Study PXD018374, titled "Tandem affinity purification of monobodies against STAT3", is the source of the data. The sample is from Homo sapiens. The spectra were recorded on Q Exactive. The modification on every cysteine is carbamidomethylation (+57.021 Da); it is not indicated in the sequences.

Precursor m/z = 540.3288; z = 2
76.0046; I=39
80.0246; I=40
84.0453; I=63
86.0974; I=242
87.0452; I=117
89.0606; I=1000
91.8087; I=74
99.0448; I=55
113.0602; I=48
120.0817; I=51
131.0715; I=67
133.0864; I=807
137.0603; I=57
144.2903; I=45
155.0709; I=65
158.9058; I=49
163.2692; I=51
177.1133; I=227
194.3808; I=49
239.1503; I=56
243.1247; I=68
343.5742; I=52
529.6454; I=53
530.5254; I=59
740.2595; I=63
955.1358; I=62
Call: unidentified